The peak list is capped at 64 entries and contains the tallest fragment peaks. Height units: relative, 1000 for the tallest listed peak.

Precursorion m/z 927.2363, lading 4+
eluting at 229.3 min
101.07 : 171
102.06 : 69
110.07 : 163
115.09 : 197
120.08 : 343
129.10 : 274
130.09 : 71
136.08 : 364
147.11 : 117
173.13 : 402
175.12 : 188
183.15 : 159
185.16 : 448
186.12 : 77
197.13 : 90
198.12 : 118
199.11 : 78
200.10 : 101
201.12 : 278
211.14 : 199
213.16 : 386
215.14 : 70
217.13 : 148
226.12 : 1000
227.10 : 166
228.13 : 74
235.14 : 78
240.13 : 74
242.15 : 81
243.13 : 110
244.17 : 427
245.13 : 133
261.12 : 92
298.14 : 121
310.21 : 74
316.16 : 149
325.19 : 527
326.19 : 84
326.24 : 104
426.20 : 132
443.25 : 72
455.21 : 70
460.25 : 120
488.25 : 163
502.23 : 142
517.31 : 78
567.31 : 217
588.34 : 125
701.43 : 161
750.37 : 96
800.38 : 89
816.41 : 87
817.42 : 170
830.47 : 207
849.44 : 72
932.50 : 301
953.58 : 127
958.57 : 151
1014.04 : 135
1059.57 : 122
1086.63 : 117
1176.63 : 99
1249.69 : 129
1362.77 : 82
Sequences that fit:
* TVLELM[+15.9949]NPEAQLPQVYPFAADLYQKELATLQR	probable
Monoisotopic mass: 3704.9124 Da
Error: +1.0 ppm
Explained intensity: 44%
Protein: Ras GTPase-activating-like protein IQGAP1 (IQGAP1, P46940)
Residues: 407-438
Observed mass: 3704.916 Da
Residues whose order the peaks leave open: T1-V2, L3-E4, L5-N7, P8-V15, P17-D21, T29-Q31
Fragment matches: 101.07 (Q immonium); 102.06 (E immonium); 120.08 (F immonium); 136.08 (Y immonium); 173.13 (a2); 175.12 (y1); 201.12 (b2); 298.14 (internal-PEA); 316.16 (internal-PFA); 325.19 (internal-PQV); 426.20 (internal-PEAQ); 443.25 (b4); 488.25 (internal-PQVY); 502.23 (internal-PFAAD); 517.31 (y4); 588.34 (y5); 701.43 (y6); 800.38 (b7-NH3); 817.42 (b7); 830.47 (y7); 932.50 (y16^2); 958.57 (y8); 1014.04 (y17^2); 1086.63 (y9); 1249.69 (y10); 1362.77 (y11)

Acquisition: Organism(s): Homo sapiens. Sample details: strain: HUVEC (primary human umbilical vein endothelial cells); material: endothelial cells; treatment: interleukin 1-beta; extract: cytoplasmic fraction; method: Q Exactive, data-dependent acquisition, label-free. Proteins were subjected to digestion with trypsin. The fragments were produced by HCD.